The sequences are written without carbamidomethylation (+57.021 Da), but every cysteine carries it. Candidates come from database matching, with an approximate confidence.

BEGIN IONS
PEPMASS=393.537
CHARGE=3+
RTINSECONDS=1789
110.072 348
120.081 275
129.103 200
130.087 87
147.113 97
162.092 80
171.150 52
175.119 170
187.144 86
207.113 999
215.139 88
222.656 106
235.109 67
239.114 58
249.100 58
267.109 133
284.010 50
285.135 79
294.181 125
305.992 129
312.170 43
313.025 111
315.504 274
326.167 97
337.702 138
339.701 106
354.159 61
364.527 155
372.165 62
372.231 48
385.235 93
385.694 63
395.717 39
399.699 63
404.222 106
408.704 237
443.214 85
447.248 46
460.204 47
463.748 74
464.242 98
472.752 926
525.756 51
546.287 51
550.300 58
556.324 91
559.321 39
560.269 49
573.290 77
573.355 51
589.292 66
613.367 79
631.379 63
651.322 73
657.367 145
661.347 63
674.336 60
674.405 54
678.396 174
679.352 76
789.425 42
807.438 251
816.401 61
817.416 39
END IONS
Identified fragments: 147.113 = y1 +K, 294.181 = y2 +F, 678.396 = y5 +VRE, 339.701 = y5(2+), 807.438 = y6 +E, 404.222 = y6(2+), 472.752 = y7(2+) +H, 315.504 = y7(3+), 546.287 = y8(2+) +F, 364.527 = y8(3+), 235.109 = b2 +SF, 372.165 = b3 +H, 443.214 = b7(2+), 129.103 = y1-H2O, 130.087 = y1-NH3, 789.425 = y6-H2O, 463.748 = y7-H2O(2+), 464.242 = y7-NH3(2+), 354.159 = b3-H2O, 207.113 = a2, 239.114 = int HE-CO, 249.100 = int HE-H2O, 267.109 = int HE, 285.135 = int FH, 110.072 = immonium H, 120.081 = immonium F
Best hit: SFHEVREFK
How sure: very high, 99%
Mods: none | Share of listed intensity explained: 63% | Protein match: GTP-binding protein Rit1 (RIT1, Q92963) | Precursor neutral mass: 1177.589 Da

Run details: In terms of species, the sample is from Homo sapiens. Protease used: trypsin. Precursor fragmentation: HCD.